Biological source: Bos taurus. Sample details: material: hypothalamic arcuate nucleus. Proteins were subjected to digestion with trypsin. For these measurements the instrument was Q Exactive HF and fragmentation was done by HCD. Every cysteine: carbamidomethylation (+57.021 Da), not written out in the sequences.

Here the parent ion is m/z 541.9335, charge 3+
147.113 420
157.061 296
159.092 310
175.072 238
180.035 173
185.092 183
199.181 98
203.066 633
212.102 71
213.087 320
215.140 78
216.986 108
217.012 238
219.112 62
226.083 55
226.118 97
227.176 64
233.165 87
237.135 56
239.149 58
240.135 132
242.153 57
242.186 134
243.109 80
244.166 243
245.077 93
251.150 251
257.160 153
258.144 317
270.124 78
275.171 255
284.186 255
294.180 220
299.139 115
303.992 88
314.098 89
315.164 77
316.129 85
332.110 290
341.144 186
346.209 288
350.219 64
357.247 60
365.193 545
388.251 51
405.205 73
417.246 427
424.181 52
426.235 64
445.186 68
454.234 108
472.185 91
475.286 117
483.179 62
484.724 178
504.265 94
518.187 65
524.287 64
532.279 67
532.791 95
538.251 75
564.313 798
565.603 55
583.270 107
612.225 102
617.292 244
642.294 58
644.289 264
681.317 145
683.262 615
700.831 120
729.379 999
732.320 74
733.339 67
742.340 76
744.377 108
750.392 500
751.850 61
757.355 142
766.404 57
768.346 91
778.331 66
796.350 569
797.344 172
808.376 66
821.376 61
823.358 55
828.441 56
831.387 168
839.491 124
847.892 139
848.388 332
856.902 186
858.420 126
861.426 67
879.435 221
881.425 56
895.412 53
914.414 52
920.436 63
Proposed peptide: DTHEEALVPQDIEK (99%)
Chemical formula: C69H110N18O27
Calculated monoisotopic mass: 1622.7788 Da
Precursor error: -0.1 ppm
Backbone bonds with an ion: 7 of 13
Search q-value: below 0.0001
Neutral mass: 1622.779 Da
Order not shown by the fragments: D1-E4, P9-Q10, D11-E13
Labelled peaks:
ion	m/z
y6+	729.379
b6+	683.262
b7+	796.350
y6++	365.193
y1+	147.113
y2-H2O+	258.144
int. PQD	341.144
int. PQDIE	583.270
b5+	612.225
y4+	504.265
a7+	768.346
b7-H2O+	778.331
b4+	483.179
y7+	828.441
b8+	895.412
Likely interfering peptide: SDEWFAAQK, 2+, precursor 541.25. Ions: b2+ 203.066, y2+ 275.171, b3+ 332.110, y3+ 346.209, y4+ 417.246, b4+ 518.187, y5+ 564.313, y6+ 750.392, y7+ 879.435